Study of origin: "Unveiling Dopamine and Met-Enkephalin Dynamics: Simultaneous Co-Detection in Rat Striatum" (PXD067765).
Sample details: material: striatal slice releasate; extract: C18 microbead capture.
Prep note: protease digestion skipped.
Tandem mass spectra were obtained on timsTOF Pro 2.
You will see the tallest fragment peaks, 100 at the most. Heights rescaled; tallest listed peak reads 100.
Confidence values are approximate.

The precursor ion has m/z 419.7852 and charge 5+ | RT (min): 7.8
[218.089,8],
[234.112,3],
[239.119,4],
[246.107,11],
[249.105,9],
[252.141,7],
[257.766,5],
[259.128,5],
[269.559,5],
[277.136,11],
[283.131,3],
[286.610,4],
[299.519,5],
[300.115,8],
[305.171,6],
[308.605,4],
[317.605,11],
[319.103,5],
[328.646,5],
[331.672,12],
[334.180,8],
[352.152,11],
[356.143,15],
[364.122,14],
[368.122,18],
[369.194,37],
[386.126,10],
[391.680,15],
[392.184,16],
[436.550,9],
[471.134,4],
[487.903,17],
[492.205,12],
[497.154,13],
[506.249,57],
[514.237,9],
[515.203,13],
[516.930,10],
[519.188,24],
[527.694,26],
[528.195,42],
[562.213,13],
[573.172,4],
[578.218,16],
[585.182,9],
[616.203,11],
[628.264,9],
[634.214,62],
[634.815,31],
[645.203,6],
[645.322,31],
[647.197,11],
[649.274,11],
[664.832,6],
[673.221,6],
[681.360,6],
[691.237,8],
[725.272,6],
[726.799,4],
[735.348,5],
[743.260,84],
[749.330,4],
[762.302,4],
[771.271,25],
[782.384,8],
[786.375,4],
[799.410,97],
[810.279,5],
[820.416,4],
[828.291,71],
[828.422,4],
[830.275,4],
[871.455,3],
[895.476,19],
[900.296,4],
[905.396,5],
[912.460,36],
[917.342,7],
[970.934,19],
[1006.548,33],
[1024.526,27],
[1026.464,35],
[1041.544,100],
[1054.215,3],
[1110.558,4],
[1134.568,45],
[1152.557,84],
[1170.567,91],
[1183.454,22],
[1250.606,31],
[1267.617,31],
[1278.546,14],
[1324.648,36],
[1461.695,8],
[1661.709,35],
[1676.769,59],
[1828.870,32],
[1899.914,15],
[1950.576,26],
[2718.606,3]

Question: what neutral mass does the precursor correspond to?
Result 2093.890 Da; calc: (m/z − 1.00728) × 5.

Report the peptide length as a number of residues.
A total of 17 residues.

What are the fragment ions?
369.194 y3 +HRG, 506.249 y4 +H, 331.672 y5(2+) +R, 799.410 y6 +H, 1041.544 y8 +EL, 1170.567 y9 +E, 1267.617 y10 +P, 1324.648 y11 +G, 1461.695 y12 +H, 487.903 y12(3+), 519.188 b4, 634.214 b5 +D, 317.605 b5(2+), 771.271 b6 +H, 257.766 b6(3+), 828.291 b7 +G, 527.694 b9(2+) +PE, 1183.454 b10 +E, 645.322 y5-17, 782.384 y6-17, 895.476 y7-17, 1024.526 y8-17, 1152.557 y9-18, 1250.606 y10-17, 970.934 y16-17(2+), 364.122 b3-18, 616.203 b5-18, 308.605 b5-18(2+), 810.279 b7-18, 356.143 internal PEE, 497.154 internal EDHD

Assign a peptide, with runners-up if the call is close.
HEDHDHGPEELHRHHRG - 99%

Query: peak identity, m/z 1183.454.
The ion at m/z 1183.454 is b10, corresponding to the first 10 residues (HEDHDHGPEE), charge 1+.

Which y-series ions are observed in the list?
y3, y4, y5, y6, y8, y9, y10, y11 and y12.